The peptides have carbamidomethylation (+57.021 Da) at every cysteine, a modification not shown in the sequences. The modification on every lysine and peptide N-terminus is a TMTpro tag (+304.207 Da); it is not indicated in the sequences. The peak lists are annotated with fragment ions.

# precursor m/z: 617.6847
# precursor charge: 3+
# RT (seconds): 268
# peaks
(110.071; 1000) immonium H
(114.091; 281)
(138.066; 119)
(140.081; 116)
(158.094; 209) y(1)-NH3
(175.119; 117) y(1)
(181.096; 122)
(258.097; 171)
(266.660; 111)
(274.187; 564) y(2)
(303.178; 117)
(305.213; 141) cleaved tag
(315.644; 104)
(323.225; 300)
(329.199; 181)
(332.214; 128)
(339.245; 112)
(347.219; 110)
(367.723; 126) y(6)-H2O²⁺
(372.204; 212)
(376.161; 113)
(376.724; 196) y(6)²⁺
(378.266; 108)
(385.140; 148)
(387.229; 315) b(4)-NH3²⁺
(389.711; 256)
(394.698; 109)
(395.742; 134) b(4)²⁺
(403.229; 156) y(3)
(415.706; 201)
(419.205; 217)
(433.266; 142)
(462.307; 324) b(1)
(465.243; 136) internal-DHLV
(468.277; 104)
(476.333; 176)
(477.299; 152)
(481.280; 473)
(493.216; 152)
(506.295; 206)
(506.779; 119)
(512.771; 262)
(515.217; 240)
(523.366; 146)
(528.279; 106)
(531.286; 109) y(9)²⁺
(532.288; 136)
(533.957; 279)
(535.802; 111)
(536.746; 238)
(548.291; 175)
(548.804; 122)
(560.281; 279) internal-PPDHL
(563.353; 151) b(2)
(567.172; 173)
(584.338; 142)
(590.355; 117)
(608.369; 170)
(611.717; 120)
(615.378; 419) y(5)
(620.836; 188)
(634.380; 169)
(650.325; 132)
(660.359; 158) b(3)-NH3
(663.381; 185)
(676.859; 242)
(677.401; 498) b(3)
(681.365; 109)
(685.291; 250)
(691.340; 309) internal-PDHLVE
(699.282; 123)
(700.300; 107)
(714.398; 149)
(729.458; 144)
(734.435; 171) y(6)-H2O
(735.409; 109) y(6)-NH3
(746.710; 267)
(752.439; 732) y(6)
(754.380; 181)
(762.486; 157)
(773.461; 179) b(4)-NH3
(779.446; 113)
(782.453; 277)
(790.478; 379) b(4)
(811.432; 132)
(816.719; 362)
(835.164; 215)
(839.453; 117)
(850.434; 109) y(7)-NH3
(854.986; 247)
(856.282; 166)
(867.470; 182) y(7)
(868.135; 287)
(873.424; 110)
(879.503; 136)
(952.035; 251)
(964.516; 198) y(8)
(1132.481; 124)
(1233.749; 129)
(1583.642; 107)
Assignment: R[Deamidated]TNLPPDHLVEVR (confidence 90%)
Chemical formula: C75[13C]7H136N22[15N]2O24
Theoretical neutral mass: 1850.0335 Da
Share of listed intensity explained: 37%
Cleavages seen: 11 of 12
Taxon: Homo sapiens
Precursor neutral mass: 1850.032 Da
Order taken from the database: L9-V10

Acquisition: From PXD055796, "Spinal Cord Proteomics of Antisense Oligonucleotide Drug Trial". Sampled organism(s): Homo sapiens. Experimental condition: run type: fraction series; material: spinal cord tissue; extract: high-pH reversed-phase peptide fraction; fraction: 60. The protease used was trypsin. Instrument = Orbitrap Astral; fragmentation = HCD.